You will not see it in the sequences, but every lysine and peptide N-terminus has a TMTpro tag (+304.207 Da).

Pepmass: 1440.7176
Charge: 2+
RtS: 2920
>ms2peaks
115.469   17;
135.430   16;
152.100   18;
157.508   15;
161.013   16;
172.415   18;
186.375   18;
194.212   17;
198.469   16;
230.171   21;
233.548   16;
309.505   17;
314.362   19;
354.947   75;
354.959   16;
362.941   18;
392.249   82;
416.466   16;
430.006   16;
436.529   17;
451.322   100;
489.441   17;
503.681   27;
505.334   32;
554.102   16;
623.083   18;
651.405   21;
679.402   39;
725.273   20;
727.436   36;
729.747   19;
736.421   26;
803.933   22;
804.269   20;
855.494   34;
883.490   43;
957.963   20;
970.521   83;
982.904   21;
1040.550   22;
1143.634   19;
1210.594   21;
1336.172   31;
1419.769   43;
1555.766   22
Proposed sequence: SLSSGFSPEEAQQQDEEFEK
Match confidence: 90%
Formula: C112[13C]14H192N26[15N]4O46 | Calculated monoisotopic mass: 2879.3958 Da | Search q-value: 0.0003 | Protein: 182 kDa tankyrase-1-binding protein (Tnks1bp1, P58871) | Protein positions: 974-993 | Protein's organism: Mus musculus | Neutral mass: 2879.421 Da
Marked peaks: 392.25 (b1+), 451.32 (y1+), 505.33 (b2+), 651.41 (a4+), 679.40 (b4+), 727.44 (y3+), 736.42 (b5+), 855.49 (a6+), 883.49 (b6+), 970.52 (b7+), 1210.59 (y7-H2O+), 1555.77 (y10+)

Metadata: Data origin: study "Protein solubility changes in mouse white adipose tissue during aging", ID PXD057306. Biological source: Mus musculus. Experimental condition: run type: fraction series; material: white adipose tissue; fraction: basic pH reverse phase fraction 19. Enzymatic digestion was performed using trypsin. These are HCD spectra acquired on Q Exactive HF.